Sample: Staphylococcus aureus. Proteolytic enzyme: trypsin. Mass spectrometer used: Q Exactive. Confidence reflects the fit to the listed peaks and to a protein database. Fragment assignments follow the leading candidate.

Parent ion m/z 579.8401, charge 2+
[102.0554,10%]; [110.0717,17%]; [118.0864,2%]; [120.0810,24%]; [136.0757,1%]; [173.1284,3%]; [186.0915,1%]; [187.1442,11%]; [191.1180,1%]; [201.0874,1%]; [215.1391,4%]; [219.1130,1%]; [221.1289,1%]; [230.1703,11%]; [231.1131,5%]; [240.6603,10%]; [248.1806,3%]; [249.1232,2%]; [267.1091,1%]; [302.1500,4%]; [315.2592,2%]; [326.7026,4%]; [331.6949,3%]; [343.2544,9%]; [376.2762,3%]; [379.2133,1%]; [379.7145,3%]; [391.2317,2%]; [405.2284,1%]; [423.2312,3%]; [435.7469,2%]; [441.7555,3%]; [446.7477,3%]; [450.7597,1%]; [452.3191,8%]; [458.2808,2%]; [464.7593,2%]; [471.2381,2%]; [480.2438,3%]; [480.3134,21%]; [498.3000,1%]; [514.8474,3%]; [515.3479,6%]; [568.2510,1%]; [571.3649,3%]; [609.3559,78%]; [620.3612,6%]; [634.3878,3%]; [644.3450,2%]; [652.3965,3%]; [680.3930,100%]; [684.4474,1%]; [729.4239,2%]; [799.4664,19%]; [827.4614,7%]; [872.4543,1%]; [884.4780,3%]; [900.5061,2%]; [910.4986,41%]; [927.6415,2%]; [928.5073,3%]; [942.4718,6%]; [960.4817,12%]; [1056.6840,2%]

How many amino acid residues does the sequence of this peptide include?
8 residues long.

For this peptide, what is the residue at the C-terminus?
V (valine).

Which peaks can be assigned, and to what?
m/z 102.0554: immonium E
m/z 110.0717: immonium H
m/z 118.0864: y(1)
m/z 120.0810: immonium F
m/z 187.1442: internal TL-28
m/z 191.1180: internal AF-28
m/z 201.0874: internal EA
m/z 215.1391: internal TL
m/z 219.1130: internal AF
m/z 221.1289: internal FT-28
m/z 230.1703: whole tag
m/z 231.1131: internal FT-18
m/z 249.1232: internal FT
m/z 267.1091: internal HE
m/z 315.2592: a(1)
m/z 331.6949: b(4)-18^2+
m/z 343.2544: b(1)
m/z 405.2284: b(5)-18^2+
m/z 452.3191: a(2)
m/z 464.7593: b(6)^2+
m/z 480.3134: b(2)
m/z 609.3559: b(3)
m/z 652.3965: a(4)
m/z 680.3930: b(4)
m/z 799.4664: a(5)
m/z 827.4614: b(5)
m/z 910.4986: b(6)-18
m/z 928.5073: b(6)

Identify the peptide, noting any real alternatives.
{"(tmt)-LHEAFTLV": "very strong"}

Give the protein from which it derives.
UPF0358 protein SAV1112 (SAV1112, Q99UZ0), residues 84 to 91.

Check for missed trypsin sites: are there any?
There are none.